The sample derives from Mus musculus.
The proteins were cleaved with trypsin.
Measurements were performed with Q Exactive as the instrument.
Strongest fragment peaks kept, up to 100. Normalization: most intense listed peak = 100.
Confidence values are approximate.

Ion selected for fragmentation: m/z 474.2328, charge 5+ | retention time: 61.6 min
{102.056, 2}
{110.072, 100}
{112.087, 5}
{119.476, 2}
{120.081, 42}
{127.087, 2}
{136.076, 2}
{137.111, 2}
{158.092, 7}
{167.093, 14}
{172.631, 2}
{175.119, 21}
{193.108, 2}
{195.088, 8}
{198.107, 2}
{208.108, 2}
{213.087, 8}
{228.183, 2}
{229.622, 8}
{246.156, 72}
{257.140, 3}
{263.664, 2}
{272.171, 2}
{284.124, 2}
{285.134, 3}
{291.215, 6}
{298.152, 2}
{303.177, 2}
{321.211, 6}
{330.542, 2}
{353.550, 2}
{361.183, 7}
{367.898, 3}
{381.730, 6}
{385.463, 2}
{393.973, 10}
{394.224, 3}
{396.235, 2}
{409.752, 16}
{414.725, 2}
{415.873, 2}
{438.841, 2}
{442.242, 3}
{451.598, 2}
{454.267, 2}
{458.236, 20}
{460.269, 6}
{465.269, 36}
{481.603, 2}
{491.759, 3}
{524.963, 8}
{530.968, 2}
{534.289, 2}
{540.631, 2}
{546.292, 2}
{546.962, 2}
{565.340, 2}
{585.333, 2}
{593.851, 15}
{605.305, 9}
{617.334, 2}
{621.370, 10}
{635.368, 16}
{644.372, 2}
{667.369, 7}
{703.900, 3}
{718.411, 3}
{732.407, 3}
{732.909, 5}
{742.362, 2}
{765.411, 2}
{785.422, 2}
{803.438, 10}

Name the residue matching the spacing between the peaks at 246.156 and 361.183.
The distance between the peaks is 115.027, which fits the residue mass of aspartate (D), 115.027.

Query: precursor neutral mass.
2366.128 Da, obtained as 5 × (m/z − 1.00728).

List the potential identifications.
[iTRAQ4plex]-RAPGPRPLS[Phospho]AGM[Oxidation]HGHFPDAR - very strong, 99%

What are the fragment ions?
ion	m/z
imm. H	110.072
imm. R-NH3	112.087
imm. F	120.081
y1-NH3	158.092
int HG-CO	167.093
y1	175.119
int HG	195.088
int PD	213.087
y4 2+	229.622
y2	246.156
int HF-CO	257.140
b4 2+	263.664
int PDA	284.124
int HF	285.134
b8 3+	330.542
y3	361.183
b6-NH3 2+	381.730
y4	458.236
b10-H3PO4 2+	565.340
b11-H3PO4 2+	593.851
y5	605.305
b12-H3PO4 2+	667.369
y6	742.362

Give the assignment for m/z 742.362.
The signal at m/z 742.362 is annotated y6: the last 6 residues (HFPDAR), charge 1+.

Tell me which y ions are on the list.
y1, y2, y3, y4, y5 and y6.